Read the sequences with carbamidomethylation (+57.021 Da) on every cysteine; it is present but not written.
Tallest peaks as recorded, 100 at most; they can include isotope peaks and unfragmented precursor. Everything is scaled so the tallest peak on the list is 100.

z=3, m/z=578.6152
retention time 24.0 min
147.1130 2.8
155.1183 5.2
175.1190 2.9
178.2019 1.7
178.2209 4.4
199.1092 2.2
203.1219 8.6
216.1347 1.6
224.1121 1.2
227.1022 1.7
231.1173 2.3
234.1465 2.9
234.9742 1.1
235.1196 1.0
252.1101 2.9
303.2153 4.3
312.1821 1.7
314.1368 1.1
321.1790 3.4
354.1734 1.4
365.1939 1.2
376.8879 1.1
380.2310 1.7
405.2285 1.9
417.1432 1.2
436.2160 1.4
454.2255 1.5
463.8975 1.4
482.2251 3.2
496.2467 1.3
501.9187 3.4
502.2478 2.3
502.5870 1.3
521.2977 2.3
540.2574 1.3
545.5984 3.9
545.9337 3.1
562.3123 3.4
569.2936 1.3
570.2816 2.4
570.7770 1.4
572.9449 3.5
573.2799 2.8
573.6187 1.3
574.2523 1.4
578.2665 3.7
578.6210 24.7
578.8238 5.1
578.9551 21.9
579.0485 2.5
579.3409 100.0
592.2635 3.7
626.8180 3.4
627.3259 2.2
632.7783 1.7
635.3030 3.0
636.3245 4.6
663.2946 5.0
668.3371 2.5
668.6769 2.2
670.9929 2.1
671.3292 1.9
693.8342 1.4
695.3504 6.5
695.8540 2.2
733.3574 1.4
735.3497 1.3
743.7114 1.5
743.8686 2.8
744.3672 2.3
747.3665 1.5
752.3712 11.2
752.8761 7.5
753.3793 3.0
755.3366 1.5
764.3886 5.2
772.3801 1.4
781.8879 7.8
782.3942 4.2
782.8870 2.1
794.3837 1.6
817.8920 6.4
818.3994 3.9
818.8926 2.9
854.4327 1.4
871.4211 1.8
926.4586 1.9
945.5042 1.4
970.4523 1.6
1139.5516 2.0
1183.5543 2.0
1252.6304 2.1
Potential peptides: {"VMNHICSKQDSISSK": "99%"}
Chemical formula: C70H120N22O25S2
Calculated mass: 1732.8236 Da
Explained intensity: 43%
Cleavages seen: 12 of 14
Matched peaks: 147.11 y1; 203.12 a2; 216.13 y2-H2O; 231.12 b2; 234.15 y2; 252.11 int. NH; 321.18 y3; 365.19 int. NHI; 454.23 a4; 482.23 b4; 501.92 y13^3+; 521.30 y5; 545.60 y14^3+; 545.93 y14^3+ iso1; 570.28 y10^2+; 572.94 precursor-NH3^3+; 573.28 precursor-NH3^3+ iso1; 573.62 precursor-NH3^3+ iso2; 578.62 precursor^3+; 578.96 precursor^3+ iso1; 626.82 y11^2+; 636.32 y6; 695.35 y12^2+; 695.85 y12^2+ iso1; 743.87 y13-NH3^2+; 744.37 y13-NH3^2+ iso1; 747.37 y7-NH3; 752.37 y13^2+; 752.88 y13^2+ iso1; 753.38 y13^2+ iso2; 755.34 b6; 764.39 y7; 794.38 b14^2+; 817.89 y14^2+; 818.40 y14^2+ iso1; 1139.55 y10; 1252.63 y11

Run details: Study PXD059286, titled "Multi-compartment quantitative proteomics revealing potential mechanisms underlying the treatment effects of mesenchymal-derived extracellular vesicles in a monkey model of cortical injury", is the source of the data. Sampled organism(s): Macaca mulatta. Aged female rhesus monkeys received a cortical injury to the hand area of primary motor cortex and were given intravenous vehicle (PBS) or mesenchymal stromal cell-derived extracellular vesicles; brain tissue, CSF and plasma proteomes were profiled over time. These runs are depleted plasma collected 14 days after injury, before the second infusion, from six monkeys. Recorded for this sample: material: depleted plasma; health: cortical injury of primary motor cortex; time: 14 days after injury (before second infusion). enzyme=trypsin. Instrument = Orbitrap Fusion Lumos; fragmentation = HCD.